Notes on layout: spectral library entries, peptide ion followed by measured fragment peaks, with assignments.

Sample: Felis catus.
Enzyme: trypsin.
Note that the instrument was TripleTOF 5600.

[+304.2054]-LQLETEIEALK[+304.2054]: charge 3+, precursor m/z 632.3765
102.057	10	?
129.104	8	?
136.077	10	?
139.087	11	?
141.095	12	?
143.105	20	?
145.100	9	?
145.111	12	?
147.112	12	?
149.117	11	?
157.099	7	?
197.129	8	?
201.183	40	?
203.184	22	?
205.191	25	?
213.088	12	ET-H2O internal
215.141	8	?
219.195	29	?
221.194	16	?
223.203	16	?
231.097	9	ET internal
243.135	18	?
259.091	8	?
263.140	15	?
305.209	24	cleaved tag
326.170	11	?
376.249	8	?
418.294	66	b1+
420.232	8	?
451.314	100	y1+
477.257	8	?
518.341	7	?
518.364	7	a2+
546.350	93	b2+
562.344	10	?
564.397	35	y2+
564.420	9	?
565.359	15	?
590.336	28	?
620.348	9	?
635.430	25	y3+
659.400	7	?
659.436	49	b3+
660.459	7	?
678.429	8	?
703.410	17	?
703.433	16	?
733.435	11	?
748.441	15	?
764.477	13	y4+
788.447	9	?
788.482	44	b4+
861.525	7	a5+
871.481	8	?
871.497	10	?
871.508	17	b5-H2O+
889.521	17	b5+
1000.534	9	?
1000.568	9	b6-H2O+
1000.588	8	?
1018.514	8	?
1018.568	66	b6+
1018.614	10	?
1105.593	10	?
How sure: confident, 99%